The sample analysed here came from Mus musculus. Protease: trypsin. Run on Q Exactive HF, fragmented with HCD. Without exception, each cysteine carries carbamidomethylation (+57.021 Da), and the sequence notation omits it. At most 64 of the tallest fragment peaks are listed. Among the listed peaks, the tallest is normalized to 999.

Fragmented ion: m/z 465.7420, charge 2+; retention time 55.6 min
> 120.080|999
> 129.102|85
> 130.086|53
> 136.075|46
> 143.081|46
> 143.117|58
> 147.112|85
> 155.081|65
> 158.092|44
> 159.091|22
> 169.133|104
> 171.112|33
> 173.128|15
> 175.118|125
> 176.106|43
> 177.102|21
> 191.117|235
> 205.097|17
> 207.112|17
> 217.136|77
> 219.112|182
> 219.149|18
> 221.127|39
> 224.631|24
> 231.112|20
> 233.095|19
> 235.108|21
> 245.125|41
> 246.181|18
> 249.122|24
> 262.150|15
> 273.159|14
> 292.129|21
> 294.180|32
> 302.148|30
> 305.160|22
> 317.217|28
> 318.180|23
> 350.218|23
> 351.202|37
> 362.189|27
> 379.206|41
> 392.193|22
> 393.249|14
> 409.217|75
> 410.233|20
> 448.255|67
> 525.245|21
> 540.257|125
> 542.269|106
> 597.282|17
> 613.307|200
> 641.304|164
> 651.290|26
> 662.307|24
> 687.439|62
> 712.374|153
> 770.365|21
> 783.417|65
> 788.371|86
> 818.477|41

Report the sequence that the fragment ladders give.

Taking the precursor at m/z 465.7420 with its charge of 2+, we get a neutral mass of 929.469 Da.

Series: y; read from: C-terminus; start: water plus a proton (19.018):
y1 175.118: +156.100 = R
y3 379.206: +204.088 = a gap that could be F + G
y4 542.269: +163.063 = Y
y5 613.307: +71.038 = A
y6 712.374: +99.067 = V
y7 783.417: +71.043 = A
Going from the last y ion to the whole peptide (MH+): 147.06 = F

Beginning at a proton (1.007), read the b ions from the N-terminus:
b2 219.112: +218.105 = a gap that could be A + F
b3 318.180: +99.068 = V

That gives FAVAY(204.088 Da)R; these steps do not settle the rest.

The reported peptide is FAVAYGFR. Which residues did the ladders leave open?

GF accounts for the 204.088 gap (calc. 204.090).
Its calculated mass is 929.476 Da, and the precursor gives 929.469.

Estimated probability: 0.99
Peak identities: 175.118 y_1, 379.206 y_3, 542.269 y_4, 613.307 y_5, 712.374 y_6, 783.417 y_7, 219.112 b_2, 318.180 b_3, 158.092 y_1-NH3, 305.160 y_2-NH3, 525.245 y_4-NH3, 191.117 a_2, 143.117 int AV-CO, 171.112 int AV, 177.102 int GF-CO, 205.097 int GF, 207.112 int AY-CO, 235.108 int AY, 292.129 int AYG, 120.080 imm. F, 136.075 imm. Y
Likely also present: AAFTMFSR (2+, m/z 465.73): 143.081 b_2, 262.150 y_2, 409.217 y_3, 540.257 y_4, 641.304 y_5, 788.371 y_6